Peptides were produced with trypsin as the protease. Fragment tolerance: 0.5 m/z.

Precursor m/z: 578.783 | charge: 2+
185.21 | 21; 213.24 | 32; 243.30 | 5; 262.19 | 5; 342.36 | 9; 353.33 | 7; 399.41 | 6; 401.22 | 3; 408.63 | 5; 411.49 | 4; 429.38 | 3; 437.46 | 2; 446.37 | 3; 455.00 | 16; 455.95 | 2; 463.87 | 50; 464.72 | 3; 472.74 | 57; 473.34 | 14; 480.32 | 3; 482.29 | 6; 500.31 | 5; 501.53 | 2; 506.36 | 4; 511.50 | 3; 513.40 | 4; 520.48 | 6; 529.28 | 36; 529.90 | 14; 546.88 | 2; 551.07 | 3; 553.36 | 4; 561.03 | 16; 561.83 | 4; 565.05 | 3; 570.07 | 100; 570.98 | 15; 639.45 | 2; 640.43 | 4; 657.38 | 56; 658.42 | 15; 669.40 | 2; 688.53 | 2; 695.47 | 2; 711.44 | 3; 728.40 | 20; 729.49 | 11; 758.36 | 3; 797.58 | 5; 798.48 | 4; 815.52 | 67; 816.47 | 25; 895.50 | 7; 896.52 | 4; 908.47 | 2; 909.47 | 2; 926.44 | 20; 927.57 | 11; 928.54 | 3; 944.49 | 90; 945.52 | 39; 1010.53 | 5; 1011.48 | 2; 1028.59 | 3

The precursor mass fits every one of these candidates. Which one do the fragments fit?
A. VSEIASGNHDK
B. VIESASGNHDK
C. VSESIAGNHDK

Answer: B
The matched b and y ions number 12 for A, 18 for B and 8 for C.

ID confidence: 99%
Assigned peaks: {"precursor-H2O++": 570.07, "y9": 944.49, "y8": 815.52, "y9++": 472.74, "y6": 657.38, "y9-H2O++": 463.87, "y9 isotope": 945.52, "y10++": 529.28, "b2": 213.24, "y8 isotope": 816.47, "a2": 185.21, "y7": 728.40, "y9-H2O": 926.44, "y6 isotope": 658.42, "y9-H2O isotope": 927.57, "y7 isotope": 729.49, "b3": 342.36, "b9": 895.50, "b5-H2O": 482.29, "y2": 262.19, "b5": 500.31, "b10": 1010.53, "y4": 513.40, "b9 isotope": 896.52, "y6-NH3": 640.43, "y5-NH3": 553.36, "y7-NH3": 711.44, "a4": 401.22, "b8": 758.36, "b4": 429.38, "y6-H2O": 639.45, "b10 isotope": 1011.48}